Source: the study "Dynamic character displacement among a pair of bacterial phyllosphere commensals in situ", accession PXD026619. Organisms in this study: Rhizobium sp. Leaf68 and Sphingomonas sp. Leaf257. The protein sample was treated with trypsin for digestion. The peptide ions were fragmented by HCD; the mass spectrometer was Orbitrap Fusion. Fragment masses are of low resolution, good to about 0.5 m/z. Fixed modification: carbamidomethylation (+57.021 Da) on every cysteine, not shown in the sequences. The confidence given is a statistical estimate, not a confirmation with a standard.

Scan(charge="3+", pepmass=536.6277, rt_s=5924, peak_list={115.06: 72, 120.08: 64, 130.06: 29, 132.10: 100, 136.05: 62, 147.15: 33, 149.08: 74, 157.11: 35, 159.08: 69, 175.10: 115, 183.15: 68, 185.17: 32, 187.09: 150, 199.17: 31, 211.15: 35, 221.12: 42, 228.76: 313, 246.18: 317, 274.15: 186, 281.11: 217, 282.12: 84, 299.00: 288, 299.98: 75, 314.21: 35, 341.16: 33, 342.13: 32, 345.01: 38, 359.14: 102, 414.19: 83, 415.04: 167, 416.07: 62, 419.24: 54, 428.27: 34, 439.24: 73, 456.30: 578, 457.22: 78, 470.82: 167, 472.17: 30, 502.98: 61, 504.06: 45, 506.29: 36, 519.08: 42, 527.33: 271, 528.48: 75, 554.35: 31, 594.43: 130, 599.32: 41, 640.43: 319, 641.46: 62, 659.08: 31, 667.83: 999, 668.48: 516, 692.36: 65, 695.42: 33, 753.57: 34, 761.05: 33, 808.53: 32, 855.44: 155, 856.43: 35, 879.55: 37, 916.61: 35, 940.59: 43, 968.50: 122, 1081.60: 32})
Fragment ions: y1 (175.10) | y2 (246.18) | y3 (359.14) | y4 (456.30) | y4^2 (228.76) | y5 (527.33) | y6 (640.43) | y7 (753.57) | y8 (916.61) | y10^2 (594.43) | y11^2 (667.83) | y12^2 (761.05) | b2 (274.15) | b5 (692.36) | b6 (855.44) | b6^2 (428.27) | b7 (968.50) | b8 (1081.60) | y1-H2O (157.11) | y4-NH3 (439.24) | imm. F (120.08) | imm. Y (136.05) | imm. W (159.08) | y4+i (457.22) | y5+i (528.48) | y6+i (641.46) | b6+i (856.43)
What it could be: {"SWFDRYILAPLAR": "very high, 99%"}
PTMs: none
Elemental formula: C77H114N20O18
Mass error: -0.5 ppm
Explained intensity: 60%
Bond coverage: 11 of 12
Protein: Uncharacterized protein (N4G62_05960, A0ABU5LPA9)
Protein positions: 213-225
Measured neutral mass: 1606.861 Da
Order not fixed by the main ion series: D4-R5